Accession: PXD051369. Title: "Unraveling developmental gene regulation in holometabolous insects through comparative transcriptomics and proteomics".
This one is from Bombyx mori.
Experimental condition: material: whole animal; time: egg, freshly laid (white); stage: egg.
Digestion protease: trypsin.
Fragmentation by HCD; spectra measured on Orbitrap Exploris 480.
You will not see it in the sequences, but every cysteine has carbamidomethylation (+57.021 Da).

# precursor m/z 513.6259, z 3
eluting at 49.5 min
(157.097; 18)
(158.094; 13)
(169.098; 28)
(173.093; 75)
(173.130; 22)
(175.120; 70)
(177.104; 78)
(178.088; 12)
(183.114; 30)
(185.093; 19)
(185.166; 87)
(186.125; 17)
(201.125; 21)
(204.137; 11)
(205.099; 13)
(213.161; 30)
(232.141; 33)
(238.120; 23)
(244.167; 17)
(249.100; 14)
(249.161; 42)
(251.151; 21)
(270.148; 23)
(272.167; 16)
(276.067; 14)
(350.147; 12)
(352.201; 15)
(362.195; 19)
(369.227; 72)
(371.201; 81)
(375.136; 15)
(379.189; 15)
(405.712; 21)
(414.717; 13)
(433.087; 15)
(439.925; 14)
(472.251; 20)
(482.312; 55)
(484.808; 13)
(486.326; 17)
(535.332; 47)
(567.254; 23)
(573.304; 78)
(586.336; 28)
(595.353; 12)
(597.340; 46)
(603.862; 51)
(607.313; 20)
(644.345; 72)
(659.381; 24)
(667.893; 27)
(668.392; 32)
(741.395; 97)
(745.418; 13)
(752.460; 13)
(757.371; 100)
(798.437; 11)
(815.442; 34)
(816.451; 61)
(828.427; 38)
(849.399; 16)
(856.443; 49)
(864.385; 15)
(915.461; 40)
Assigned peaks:
| m/z | ion |
|---|---|
| 177.104 | a(2) |
| 175.120 | y(1) |
| 603.862 | y(10)^2 |
| 535.332 | y(9)^2 |
| 668.392 | y(11)^2 M+1 |
| 586.336 | y(5) |
| 667.893 | y(11)^2 |
| 659.381 | y(11)-17^2 |
| 472.251 | y(4)-17 |
| 352.201 | int. HTI |
| 484.808 | y(8)^2 |
| 205.099 | b(2) |
| 158.094 | y(1)-17 |
| 595.353 | y(10)-17^2 |
Proposed peptide: GFQHTILRPTNVR (confident, 99%)
Mass error: +5.3 ppm
Bond coverage: 6 of 12
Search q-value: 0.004
Source protein: Phosphoribosylformylglycinamidine synthase (A0A8R1WNH8)